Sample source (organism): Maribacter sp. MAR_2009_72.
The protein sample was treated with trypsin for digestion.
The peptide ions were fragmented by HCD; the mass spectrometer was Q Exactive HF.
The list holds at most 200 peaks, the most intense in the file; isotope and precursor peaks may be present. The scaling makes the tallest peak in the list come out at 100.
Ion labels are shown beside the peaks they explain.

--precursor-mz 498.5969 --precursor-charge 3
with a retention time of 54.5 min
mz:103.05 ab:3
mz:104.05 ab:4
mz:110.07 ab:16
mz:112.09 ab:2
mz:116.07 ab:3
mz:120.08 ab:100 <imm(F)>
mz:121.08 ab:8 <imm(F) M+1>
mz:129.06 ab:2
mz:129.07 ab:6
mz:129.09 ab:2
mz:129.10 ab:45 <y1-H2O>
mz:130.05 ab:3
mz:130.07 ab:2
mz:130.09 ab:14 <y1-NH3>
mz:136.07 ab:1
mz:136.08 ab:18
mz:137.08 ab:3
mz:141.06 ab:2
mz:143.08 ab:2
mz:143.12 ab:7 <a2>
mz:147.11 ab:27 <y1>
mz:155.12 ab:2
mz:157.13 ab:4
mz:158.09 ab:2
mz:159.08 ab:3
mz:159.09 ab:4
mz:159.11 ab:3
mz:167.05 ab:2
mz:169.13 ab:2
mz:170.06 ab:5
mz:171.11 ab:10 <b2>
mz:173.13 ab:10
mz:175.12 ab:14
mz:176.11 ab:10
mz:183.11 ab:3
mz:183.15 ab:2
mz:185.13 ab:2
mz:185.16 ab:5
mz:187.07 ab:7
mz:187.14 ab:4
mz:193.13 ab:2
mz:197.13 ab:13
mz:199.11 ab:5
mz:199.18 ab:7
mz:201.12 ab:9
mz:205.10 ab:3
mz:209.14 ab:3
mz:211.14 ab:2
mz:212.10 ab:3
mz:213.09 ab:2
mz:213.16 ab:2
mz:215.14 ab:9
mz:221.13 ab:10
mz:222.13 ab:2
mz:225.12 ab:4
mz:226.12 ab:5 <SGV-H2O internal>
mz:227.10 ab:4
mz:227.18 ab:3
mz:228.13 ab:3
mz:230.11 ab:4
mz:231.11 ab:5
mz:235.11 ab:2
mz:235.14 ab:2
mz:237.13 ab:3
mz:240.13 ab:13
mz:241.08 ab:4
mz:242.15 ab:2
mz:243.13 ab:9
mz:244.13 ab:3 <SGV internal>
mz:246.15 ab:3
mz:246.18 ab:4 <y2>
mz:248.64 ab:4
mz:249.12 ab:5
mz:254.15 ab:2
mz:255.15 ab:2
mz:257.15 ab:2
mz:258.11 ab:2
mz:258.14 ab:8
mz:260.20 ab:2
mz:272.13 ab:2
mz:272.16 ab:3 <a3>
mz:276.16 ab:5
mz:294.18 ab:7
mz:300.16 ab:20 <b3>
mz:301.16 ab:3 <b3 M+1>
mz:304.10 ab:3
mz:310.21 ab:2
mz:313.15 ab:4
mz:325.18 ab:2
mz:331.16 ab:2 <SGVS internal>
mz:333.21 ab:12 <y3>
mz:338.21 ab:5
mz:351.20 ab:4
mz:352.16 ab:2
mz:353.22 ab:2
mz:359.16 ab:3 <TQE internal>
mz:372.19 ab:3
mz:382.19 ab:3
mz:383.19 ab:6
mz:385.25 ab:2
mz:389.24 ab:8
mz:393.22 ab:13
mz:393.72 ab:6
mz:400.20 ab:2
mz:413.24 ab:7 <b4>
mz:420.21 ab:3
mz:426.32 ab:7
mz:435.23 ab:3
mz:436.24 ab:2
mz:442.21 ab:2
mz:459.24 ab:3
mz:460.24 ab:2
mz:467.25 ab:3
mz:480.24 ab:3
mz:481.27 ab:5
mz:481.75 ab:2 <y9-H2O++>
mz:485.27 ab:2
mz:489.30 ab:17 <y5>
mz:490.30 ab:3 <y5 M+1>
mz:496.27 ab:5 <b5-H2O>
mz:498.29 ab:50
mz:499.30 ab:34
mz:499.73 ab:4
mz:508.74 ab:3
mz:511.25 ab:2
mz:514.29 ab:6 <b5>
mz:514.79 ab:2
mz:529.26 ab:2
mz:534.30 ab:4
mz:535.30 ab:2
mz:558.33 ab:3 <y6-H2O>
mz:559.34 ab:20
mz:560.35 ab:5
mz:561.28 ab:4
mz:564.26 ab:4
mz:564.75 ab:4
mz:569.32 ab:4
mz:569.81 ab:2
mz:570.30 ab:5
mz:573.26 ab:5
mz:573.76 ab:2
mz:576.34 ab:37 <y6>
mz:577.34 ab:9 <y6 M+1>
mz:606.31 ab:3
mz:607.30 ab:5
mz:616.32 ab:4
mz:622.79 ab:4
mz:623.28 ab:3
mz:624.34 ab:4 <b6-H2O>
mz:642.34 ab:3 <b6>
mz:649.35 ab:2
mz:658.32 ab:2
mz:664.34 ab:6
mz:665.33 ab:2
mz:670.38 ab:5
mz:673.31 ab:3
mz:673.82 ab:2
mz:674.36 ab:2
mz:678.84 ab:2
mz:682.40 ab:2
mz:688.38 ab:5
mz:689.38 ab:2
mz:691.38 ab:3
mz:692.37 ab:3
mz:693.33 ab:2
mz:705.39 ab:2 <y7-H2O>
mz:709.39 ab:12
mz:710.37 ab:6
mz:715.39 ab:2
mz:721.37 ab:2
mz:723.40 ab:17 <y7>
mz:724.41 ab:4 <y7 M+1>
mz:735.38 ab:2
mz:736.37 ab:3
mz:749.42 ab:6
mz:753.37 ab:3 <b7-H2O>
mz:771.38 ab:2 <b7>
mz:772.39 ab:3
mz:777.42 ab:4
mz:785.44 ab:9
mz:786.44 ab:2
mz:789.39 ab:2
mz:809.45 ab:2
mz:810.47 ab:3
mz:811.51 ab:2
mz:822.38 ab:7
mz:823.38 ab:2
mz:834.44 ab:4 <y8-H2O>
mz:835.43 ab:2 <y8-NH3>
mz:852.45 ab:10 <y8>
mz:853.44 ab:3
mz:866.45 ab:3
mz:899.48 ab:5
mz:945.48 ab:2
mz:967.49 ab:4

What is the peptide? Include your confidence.
LGELTQEFSGVSVK
Estimated probability: 90%

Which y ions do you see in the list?
y1, y2, y3, y5, y6, y7 and y8.